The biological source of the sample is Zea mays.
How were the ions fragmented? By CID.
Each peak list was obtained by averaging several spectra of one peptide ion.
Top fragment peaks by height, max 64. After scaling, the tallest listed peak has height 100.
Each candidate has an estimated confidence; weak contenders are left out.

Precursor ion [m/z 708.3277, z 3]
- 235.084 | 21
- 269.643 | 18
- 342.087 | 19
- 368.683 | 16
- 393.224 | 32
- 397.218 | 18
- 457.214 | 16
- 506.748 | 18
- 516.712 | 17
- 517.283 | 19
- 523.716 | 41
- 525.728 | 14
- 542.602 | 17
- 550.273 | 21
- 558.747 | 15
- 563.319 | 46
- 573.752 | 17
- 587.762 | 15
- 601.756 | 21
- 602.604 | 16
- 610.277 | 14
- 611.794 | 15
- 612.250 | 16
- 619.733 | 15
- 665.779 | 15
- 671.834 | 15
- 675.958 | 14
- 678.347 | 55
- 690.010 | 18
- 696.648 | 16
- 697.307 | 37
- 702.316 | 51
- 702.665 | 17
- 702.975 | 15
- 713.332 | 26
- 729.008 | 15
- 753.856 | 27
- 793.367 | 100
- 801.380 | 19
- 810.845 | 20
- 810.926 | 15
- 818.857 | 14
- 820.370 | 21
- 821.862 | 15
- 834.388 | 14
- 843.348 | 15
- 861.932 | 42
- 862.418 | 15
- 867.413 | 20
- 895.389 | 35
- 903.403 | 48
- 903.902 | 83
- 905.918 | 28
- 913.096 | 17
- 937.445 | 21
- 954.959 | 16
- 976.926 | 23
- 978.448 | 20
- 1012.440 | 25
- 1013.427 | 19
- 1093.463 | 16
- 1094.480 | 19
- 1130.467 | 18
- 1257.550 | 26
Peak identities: 393.22 (y3 +FAR), 563.32 (y5 +GL), 678.35 (y6 +D), 793.37 (y7 +D), 978.45 (y9 +GQ), 1093.46 (y10 +D), 903.40 (y16++), 602.60 (y16+++), 976.93 (y17++ +M(ox)), 1012.44 (y18++ +A), 368.68 (b7++), 867.41 (b8 +M), 601.76 (b11++ +YDG), 665.78 (b12++ +Q), 810.85 (y14-NH3++), 506.75 (b9-H2O++), 702.32 (parent-H2O+++), 702.67 (parent-NH3+++), 550.27 (internal PAHLM), 713.33 (internal PAHLMY), 903.90 (y16++ iso1), 1094.48 (y10 iso1)
Best match: VAM(ox)PAHLMYDGQDDGLFAR
Probability correct: 0.90
Next best: VAMPAHLM(ox)YDGQDDGLFAR (prob. 0.10)
The fragments leave the site open.
Molecular formula: C92H139N25O29S2 | Bonds covered: 12 of 18 | Stretches of unproven order: P4-L7, G15-L16, F17-R19